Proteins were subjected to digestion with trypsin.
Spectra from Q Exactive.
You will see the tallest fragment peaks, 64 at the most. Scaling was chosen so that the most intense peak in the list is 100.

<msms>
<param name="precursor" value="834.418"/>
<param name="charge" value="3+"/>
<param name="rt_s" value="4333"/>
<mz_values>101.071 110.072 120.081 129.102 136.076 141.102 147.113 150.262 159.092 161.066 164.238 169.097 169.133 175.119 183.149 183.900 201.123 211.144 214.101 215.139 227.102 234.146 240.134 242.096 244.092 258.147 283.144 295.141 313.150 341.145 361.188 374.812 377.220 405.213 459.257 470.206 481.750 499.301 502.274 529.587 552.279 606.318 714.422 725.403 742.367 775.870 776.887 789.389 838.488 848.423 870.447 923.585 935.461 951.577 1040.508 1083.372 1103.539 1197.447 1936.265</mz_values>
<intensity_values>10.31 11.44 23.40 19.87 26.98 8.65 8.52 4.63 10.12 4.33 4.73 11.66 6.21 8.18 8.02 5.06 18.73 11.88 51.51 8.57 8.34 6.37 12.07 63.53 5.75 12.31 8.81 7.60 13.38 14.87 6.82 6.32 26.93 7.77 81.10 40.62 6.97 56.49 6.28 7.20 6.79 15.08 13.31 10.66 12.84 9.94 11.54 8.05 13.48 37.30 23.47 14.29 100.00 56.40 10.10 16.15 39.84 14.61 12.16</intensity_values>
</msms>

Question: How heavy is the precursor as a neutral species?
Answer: 2500.232 Da, the result of (m/z minus 1.00728) times 3.

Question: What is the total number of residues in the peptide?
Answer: A total of 24 residues.

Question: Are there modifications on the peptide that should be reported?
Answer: No.

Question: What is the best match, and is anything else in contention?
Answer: ISGFPLVQDTPENPASGGQFPQSK
Confidence: secure, 99%
Not ruled out: none close

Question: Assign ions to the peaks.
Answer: 147.113 -> y1, 234.146 -> y2, 459.257 -> y4, 606.318 -> y5, 848.423 -> y8, 935.461 -> y9, 1103.539 -> y11, 552.279 -> y11 2+, 201.123 -> b2, 258.147 -> b3, 405.213 -> b4, 502.274 -> b5, 714.422 -> b7, 129.102 -> y1-H2O, 1040.508 -> y20-NH3 2+, 240.134 -> b3-H2O, 377.220 -> a4, 295.141 -> internal PQS-H2O, 313.150 -> internal PQS, 341.145 -> internal PEN, 101.071 -> imm Q, 120.081 -> imm F

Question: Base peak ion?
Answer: mz=935.461; ion=y9; description=the last 9 residues (SGGQFPQSK), charge 1+

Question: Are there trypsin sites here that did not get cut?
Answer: It has none.

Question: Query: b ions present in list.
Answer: b2, b3, b4, b5 and b7.

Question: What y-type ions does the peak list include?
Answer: y1, y2, y4, y5, y8, y9 and y11.